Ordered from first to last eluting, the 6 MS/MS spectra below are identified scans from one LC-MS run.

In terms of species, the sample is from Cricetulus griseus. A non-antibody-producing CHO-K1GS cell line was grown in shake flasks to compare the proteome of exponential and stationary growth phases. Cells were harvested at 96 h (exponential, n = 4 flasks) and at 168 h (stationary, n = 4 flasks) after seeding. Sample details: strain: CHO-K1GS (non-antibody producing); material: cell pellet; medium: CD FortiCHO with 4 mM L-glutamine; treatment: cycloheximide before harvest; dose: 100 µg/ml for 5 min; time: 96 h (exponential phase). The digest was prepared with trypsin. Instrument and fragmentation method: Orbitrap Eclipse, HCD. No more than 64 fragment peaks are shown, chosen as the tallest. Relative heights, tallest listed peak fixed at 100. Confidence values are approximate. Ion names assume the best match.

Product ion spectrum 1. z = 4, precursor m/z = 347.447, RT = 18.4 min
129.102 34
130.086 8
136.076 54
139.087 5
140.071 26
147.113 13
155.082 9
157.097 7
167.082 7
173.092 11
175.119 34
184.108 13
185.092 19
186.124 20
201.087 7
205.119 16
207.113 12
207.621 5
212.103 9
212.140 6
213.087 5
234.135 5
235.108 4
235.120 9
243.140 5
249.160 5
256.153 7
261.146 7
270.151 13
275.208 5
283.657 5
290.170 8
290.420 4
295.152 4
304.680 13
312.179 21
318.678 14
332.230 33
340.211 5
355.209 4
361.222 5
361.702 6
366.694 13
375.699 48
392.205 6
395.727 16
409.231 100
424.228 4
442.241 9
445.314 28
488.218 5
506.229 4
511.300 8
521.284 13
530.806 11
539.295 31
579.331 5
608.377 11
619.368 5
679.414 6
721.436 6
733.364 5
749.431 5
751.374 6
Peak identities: 175.119 [y(1)] | 312.179 [y(2)] | 409.231 [y(3)] | 205.119 [y(3)++] | 619.368 [y(5)] | 530.806 [y(9)++] | 579.331 [y(10)++] | 290.170 [y(10)++++] | 295.152 [y(2)-NH3] | 392.205 [y(3)-NH3] | 212.103 [b(2)-H2O] | 213.087 [b(2)-NH3] | 283.657 [b(5)-H2O++] | 751.374 [b(7)-NH3] | 375.699 [b(7)-H2O++] | 424.228 [b(8)-H2O++] | 355.209 [internal PTR] | 442.241 [internal TRPS] | 539.295 [internal PTRPS] | 290.420 [y(10)++++ iso1]
Peptide call: QTPTRPSPLPHR
Certainty: 99%
Bond coverage: 6 of 11; Protein match: KH domain-containing, RNA-binding, signal transduction-associated protein 1 (Khdrbs1, G3H953)

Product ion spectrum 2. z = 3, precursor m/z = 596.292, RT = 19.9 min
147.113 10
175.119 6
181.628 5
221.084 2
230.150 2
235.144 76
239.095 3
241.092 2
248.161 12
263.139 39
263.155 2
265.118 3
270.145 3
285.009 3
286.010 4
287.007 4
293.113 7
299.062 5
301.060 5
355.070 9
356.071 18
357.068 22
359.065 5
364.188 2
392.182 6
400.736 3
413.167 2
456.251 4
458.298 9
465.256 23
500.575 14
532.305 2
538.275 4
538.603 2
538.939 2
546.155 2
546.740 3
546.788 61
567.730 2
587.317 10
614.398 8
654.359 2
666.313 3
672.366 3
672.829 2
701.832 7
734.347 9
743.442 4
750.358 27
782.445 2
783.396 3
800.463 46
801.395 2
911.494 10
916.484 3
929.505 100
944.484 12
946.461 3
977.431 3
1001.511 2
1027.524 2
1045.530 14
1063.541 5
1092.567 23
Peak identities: 175.119 [y(1)] | 666.313 [y(12)++] | 701.832 [y(13)++] | 750.358 [y(14)++] | 500.575 [y(14)+++] | 270.145 [b(3)-H2O]
Peptide call: SSLPADESVKDHSTTGR
Certainty: 90%
Bond coverage: 4 of 16; Protein match: Protein sel-1 homolog 1 (Sel1l, G3HA80)

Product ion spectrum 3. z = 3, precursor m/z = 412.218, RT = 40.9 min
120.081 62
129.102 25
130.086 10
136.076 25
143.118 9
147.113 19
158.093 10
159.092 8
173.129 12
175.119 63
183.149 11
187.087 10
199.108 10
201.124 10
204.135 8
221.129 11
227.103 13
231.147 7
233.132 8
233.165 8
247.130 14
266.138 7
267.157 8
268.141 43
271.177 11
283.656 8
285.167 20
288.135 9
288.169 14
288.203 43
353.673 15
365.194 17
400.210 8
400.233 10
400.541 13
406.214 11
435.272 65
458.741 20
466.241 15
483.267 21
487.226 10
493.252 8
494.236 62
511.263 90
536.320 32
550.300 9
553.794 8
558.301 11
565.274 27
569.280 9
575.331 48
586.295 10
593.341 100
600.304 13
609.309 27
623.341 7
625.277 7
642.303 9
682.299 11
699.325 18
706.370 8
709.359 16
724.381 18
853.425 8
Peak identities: 175.119 [y(1)] | 288.203 [y(2)] | 435.272 [y(3)] | 536.320 [y(4)] | 593.341 [y(5)] | 724.381 [y(6)] | 853.425 [y(7)] | 553.794 [y(9)++] | 285.167 [b(2)] | 511.263 [b(4)] | 642.303 [b(5)] | 699.325 [b(6)] | 158.093 [y(1)-NH3] | 271.177 [y(2)-NH3] | 575.331 [y(5)-H2O] | 288.169 [y(5)-H2O++] | 706.370 [y(6)-H2O] | 267.157 [b(2)-H2O] | 268.141 [b(2)-NH3] | 365.194 [b(3)-NH3] | 493.252 [b(4)-H2O] | 494.236 [b(4)-NH3] | 247.130 [b(4)-H2O++] | 625.277 [b(5)-NH3] | 682.299 [b(6)-NH3] | 483.267 [a(4)] | 406.214 [prec-H2O+++] | 199.108 [internal PE-CO] | 227.103 [internal PE] | 120.081 [immonium F]
Peptide call: QRPEMGTFLR
Certainty: 99%
Bond coverage: 9 of 9; Protein match: Transmembrane protein 245 (Tmem245, A0A8C2MMA4)

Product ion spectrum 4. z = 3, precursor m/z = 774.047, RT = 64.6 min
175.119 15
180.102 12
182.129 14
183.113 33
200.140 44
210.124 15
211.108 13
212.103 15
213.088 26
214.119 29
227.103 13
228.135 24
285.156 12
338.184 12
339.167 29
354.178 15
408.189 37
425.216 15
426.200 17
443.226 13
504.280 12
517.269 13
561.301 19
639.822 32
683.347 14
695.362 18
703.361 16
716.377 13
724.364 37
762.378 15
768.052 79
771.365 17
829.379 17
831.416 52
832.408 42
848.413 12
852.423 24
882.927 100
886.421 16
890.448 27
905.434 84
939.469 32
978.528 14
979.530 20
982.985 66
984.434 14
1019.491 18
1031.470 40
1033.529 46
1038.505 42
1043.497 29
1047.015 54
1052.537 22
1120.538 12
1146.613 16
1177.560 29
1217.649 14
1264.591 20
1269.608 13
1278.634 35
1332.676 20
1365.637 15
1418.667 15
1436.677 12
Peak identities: 890.448 [y(8)] | 1019.491 [y(9)] | 1120.538 [y(10)] | 1177.560 [y(11)] | 1264.591 [y(12)] | 1365.637 [y(13)] | 1436.677 [y(14)] | 214.119 [b(3)] | 285.156 [b(4)] | 443.226 [b(6)] | 771.365 [b(10)] | 1418.667 [y(14)-H2O] | 354.178 [b(5)-H2O] | 425.216 [b(6)-H2O]
Peptide call: AAAASAAEAGIATSGTEDTDDALLK
Certainty: 90%
Bond coverage: 11 of 24
Another precursor seems to contribute: VAHFTFQPDPESLQYGQTQK (3+), giving 504.280 [y(4)] | 561.301 [y(5)] | 703.361 [b(6)] | 724.364 [y(6)] | 831.416 [b(7)] | 852.423 [y(7)] | 1043.497 [b(9)] | 1052.537 [y(9)] | 1278.634 [y(11)]

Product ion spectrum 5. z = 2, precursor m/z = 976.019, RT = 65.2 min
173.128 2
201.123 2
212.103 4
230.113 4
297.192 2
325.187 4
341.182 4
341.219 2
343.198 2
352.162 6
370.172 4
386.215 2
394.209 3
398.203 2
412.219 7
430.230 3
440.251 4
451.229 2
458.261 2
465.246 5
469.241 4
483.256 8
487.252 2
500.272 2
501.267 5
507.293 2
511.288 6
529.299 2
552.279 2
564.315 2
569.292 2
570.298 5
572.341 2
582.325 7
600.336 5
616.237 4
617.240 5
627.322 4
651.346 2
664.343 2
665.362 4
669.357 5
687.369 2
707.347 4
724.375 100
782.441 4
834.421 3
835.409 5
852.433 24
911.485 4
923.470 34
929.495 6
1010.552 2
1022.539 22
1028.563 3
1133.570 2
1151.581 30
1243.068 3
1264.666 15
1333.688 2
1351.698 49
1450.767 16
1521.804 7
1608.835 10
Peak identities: 386.215 [y(4)] | 570.298 [y(6)] | 627.322 [y(7)] | 724.375 [y(8)] | 852.433 [y(9)] | 923.470 [y(10)] | 1022.539 [y(11)] | 1151.581 [y(12)] | 1264.666 [y(13)] | 1351.698 [y(14)] | 1450.767 [y(15)] | 1521.804 [y(16)] | 1608.835 [y(17)] | 230.113 [b(3)] | 343.198 [b(4)] | 430.230 [b(5)] | 501.267 [b(6)] | 600.336 [b(7)] | 687.369 [b(8)] | 929.495 [b(10)] | 1028.563 [b(11)] | 707.347 [y(8)-NH3] | 834.421 [y(9)-H2O] | 835.409 [y(9)-NH3] | 1133.570 [y(12)-H2O] | 1333.688 [y(14)-H2O] | 212.103 [b(3)-H2O] | 325.187 [b(4)-H2O] | 412.219 [b(5)-H2O] | 483.256 [b(6)-H2O] | 582.325 [b(7)-H2O] | 669.357 [b(8)-H2O] | 782.441 [b(9)-H2O] | 911.485 [b(10)-H2O] | 1010.552 [b(11)-H2O] | 572.341 [a(7)] | 173.128 [internal SI-CO] | 201.123 [internal SI]
Peptide call: AASISAVSLEVAQPGPSGGPR
Certainty: 99%
Bond coverage: 14 of 20

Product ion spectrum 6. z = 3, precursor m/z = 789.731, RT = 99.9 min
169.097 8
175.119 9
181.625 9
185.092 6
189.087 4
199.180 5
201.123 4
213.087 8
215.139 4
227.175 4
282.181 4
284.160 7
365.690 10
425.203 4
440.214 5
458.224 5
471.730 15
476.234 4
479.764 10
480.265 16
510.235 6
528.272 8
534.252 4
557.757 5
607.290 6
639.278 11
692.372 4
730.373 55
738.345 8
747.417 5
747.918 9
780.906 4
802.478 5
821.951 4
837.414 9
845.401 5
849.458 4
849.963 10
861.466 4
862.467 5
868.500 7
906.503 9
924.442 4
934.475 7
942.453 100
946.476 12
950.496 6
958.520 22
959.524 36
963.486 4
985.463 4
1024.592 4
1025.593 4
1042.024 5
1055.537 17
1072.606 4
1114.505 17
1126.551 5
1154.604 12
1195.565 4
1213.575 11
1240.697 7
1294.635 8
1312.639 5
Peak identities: 175.119 [y(1)] | 534.252 [y(4)] | 730.373 [y(6)] | 365.690 [y(6)++] | 845.401 [y(7)] | 942.453 [y(8)] | 471.730 [y(8)++] | 1055.537 [y(9)] | 528.272 [y(9)++] | 1154.604 [y(10)] | 946.476 [y(16)++] | 189.087 [b(2)] | 476.234 [b(5)] | 985.463 [b(9)] | 1114.505 [b(10)] | 1213.575 [b(11)] | 1312.639 [b(12)] | 924.442 [y(8)-H2O] | 284.160 [b(3)-H2O] | 458.224 [b(5)-H2O] | 1195.565 [b(11)-H2O] | 1294.635 [b(12)-H2O] | 185.092 [internal SP] | 201.123 [internal SL] | 213.087 [internal PD] | 510.235 [internal PPWE] | 639.278 [internal PPWEE] | 738.345 [internal PPWEEV]
Peptide call: TSLSSPPWEEVVLPDPVEETR
Certainty: 99%
Bond coverage: 11 of 20; Protein match: Large ribosomal subunit protein bL21m (Mrpl21, G3IEZ6)